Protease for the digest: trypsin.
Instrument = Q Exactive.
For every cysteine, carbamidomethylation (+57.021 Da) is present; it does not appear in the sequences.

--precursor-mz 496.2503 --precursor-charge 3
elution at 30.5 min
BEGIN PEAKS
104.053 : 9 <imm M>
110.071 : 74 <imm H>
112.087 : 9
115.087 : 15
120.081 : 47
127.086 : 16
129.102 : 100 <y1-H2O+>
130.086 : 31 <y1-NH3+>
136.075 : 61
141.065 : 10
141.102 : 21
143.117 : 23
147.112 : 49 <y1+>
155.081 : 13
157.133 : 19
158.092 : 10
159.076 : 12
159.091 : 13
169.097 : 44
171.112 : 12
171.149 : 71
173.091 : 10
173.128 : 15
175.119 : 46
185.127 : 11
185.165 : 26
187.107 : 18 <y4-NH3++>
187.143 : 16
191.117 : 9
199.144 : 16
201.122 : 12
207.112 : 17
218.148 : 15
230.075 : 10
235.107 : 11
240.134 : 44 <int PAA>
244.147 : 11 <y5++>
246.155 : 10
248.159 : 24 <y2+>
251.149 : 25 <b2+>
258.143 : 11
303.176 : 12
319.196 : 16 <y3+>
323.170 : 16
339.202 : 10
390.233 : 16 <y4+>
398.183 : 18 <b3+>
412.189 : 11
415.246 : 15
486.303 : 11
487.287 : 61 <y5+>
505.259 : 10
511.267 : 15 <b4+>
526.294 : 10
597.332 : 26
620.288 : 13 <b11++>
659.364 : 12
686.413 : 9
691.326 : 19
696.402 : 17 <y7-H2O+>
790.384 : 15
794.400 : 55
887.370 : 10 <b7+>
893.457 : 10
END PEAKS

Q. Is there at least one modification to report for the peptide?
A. Yes. Mods: oxidation on M3 and oxidation on M5.

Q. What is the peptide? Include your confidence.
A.
* IHM[+15.9949]IM[+15.9949]DNLPAATK - confident, 99%

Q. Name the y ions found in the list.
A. y1, y2, y3, y4 and y5.

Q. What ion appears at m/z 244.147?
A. You are looking at y5++ at m/z 244.147, which corresponds to the last 5 residues (PAATK), charge 2+.

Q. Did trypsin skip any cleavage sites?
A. None.